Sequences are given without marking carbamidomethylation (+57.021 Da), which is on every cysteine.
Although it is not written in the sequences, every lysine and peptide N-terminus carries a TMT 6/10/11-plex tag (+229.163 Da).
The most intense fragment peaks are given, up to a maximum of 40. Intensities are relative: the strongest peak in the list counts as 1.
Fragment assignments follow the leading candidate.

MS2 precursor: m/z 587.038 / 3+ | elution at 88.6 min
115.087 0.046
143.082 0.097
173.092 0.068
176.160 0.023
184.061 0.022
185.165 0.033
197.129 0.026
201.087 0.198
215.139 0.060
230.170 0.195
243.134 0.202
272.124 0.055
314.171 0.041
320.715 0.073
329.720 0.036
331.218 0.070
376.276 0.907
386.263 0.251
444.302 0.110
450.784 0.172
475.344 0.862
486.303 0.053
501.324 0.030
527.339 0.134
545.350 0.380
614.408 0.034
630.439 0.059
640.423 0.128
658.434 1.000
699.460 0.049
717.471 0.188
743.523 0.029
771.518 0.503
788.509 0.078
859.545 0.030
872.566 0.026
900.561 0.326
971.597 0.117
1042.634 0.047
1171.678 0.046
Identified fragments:
b4 658.434
y1 376.276
y2 475.344
b5 771.518
b3 545.350
b6 900.561
internal-LE 243.134
internal-EA 201.087
whole tag 230.170
y4 717.471
b3-H2O 527.339
b4-H2O 640.423
b7 971.597
b2 444.302
internal-AA 143.082
y5 788.509
b1 331.218
internal-EA-CO 173.092
internal-LT 215.139
a4 630.439
internal-EAA 272.124
y4-H2O 699.460
b8 1042.634
internal-AA-CO 115.087
b9 1171.678
internal-LEA 314.171
y6 859.545
a5 743.523
internal-LT-H2O 197.129
a6 872.566
Peptide candidates: {"TLTLLEAAELVK": 0.99}
Modified residues: only the fixed ones; Elemental formula: C75[13C]8H145N15[15N]2O23; Matched intensity: 89%; Measured neutral mass: 1758.092 Da; Residues whose order the peaks leave open: none

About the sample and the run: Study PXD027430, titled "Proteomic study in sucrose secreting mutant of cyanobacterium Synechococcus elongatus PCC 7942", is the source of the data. The biological source of the sample is Synechococcus elongatus PCC 7942 = FACHB-805. Sample conditions: strain: PCC 7942. Digestion was done with trypsin. Spectra from Q Exactive HF.